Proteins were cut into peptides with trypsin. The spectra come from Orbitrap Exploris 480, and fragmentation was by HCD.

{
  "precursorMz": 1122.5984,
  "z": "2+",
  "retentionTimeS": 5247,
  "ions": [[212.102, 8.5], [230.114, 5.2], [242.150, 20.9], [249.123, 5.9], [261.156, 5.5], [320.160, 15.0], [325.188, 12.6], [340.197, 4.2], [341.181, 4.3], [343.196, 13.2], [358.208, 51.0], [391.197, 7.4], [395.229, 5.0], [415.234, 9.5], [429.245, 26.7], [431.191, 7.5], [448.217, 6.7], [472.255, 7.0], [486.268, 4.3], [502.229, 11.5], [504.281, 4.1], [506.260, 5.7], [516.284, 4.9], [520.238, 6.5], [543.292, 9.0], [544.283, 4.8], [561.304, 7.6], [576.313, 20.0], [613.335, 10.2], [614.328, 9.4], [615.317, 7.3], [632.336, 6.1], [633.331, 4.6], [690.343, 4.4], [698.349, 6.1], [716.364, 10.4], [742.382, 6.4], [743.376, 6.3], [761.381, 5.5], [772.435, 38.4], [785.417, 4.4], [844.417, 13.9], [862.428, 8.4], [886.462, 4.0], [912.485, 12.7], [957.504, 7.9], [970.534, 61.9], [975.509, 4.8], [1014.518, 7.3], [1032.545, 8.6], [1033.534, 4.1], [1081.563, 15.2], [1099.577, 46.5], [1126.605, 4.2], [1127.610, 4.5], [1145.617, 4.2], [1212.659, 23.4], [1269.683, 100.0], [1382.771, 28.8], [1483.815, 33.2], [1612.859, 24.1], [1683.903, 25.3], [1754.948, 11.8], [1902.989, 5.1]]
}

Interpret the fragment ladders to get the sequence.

The neutral mass calculated from the precursor m/z 1122.5984 and charge 2+ is 2243.182 Da.

Reading from the C-terminal end, the y series starts at water plus a proton (19.018):
y2 261.156: +242.138 = a gap that could be E + L/I, or K + N
y3 358.208: +97.052 = P
y4 429.245: +71.037 = A
y5 576.313: +147.068 = F
y7 772.435: +196.122 = a gap that could be P + V
y9 970.534: +198.099 = a gap that could be P + T
y10 1099.577: +129.043 = E
y11 1212.659: +113.082 = L/I
y12 1269.683: +57.024 = G
y13 1382.771: +113.088 = L/I
y14 1483.815: +101.044 = T
y15 1612.859: +129.044 = E
y16 1683.903: +71.044 = A
y17 1754.948: +71.045 = A
From: last y ion; to: whole peptide (MH+); difference: 489.24 = a gap, left open

From the N-terminus, the b series, with one proton (1.007) as its origin:
b2 242.150: +241.143 = a gap that could be L/I + Q
b3 343.196: +101.046 = T
b5 561.304: +218.108 = a gap that could be A + F
b6 632.336: +71.032 = A
b7 761.381: +129.045 = E
b8 862.428: +101.047 = T
b9 975.509: +113.081 = L/I
b10 1032.545: +57.036 = G
b11 1145.617: +113.072 = L/I

Joining the ladders at b 343.196 and y 1754.948: 147.05 = F

Together the steps give <gap 241.143>TFAAETLGLE<gap 198.099><gap 196.122>FAP<gap 242.138>, with each open stretch written as its mass. Mass does not tell L from I, so L stands for either.

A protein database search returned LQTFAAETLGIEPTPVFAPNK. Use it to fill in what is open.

The gap of 241.143 is LQ, calculated 241.143.
The gap of 198.099 is PT, calculated 198.100.
The gap of 196.122 is PV, calculated 196.121.
The gap of 242.138 is NK, calculated 242.138.
Calculated mass 2243.184 Da; observed 2243.182 Da.

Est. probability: 0.99
Ion assignments: 212.102 internal-PN; 230.114 internal-QT; 242.150 b(2); 249.123 internal-TF; 261.156 y(2); 320.160 internal-TFA; 325.188 b(3)-H2O; 340.197 y(3)-H2O; 341.181 y(3)-NH3; 343.196 b(3); 358.208 y(3); 391.197 internal-TFAA; 395.229 internal-PTPV; 415.234 internal-PVFA; 429.245 y(4); 448.217 internal-QTFA; 472.255 b(4)-H2O; 543.292 b(5)-H2O; 561.304 b(5); 576.313 y(5); 613.335 internal-PTPVFA; 614.328 b(6)-H2O; 615.317 b(6)-NH3; 632.336 b(6); 743.376 b(7)-H2O; 761.381 b(7); 772.435 y(7); 844.417 b(8)-H2O; 862.428 b(8); 957.504 b(9)-H2O; 970.534 y(9); 975.509 b(9); 1014.518 b(10)-H2O; 1032.545 b(10); 1081.563 y(10)-H2O; 1099.577 y(10); 1127.610 b(11)-H2O; 1145.617 b(11); 1212.659 y(11); 1269.683 y(12); 1382.771 y(13); 1483.815 y(14); 1612.859 y(15); 1683.903 y(16); 1754.948 y(17)